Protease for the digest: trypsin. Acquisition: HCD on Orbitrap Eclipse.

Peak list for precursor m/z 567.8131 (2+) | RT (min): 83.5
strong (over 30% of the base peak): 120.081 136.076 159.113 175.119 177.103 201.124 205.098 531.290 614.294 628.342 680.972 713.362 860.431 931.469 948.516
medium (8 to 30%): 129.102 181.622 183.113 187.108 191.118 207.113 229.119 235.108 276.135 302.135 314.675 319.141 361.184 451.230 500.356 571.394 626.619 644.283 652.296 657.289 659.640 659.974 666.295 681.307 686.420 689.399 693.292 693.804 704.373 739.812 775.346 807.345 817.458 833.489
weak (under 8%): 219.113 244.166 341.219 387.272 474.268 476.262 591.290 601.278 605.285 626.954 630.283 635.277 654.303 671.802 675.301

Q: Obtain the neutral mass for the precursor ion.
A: Take the m/z, subtract 1.00728, multiply what remains by 2, and you get 1133.612 Da.

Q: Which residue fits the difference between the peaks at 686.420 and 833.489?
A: The match is phenylalanine (F): gap 147.069, residue mass 147.068.

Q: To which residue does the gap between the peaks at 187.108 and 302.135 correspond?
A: The gap is 115.027, which matches aspartate (D), residue mass 115.027.

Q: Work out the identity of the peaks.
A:
120.08 imm(F)
159.11 a2
175.12 y1
187.11 b2
302.14 b3
387.27 y3
500.36 y4
571.39 y5
686.42 y6
833.49 y7
948.52 y8

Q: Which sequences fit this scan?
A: SVDFDALLVR (99%)
Probable second peptide in the scan: GFAFVYFER, 2+, precursor 568.28. Ions: b2 205.10, b3 276.14, y3 451.23, y4 614.29, y5 713.36, y6 860.43, y7 931.47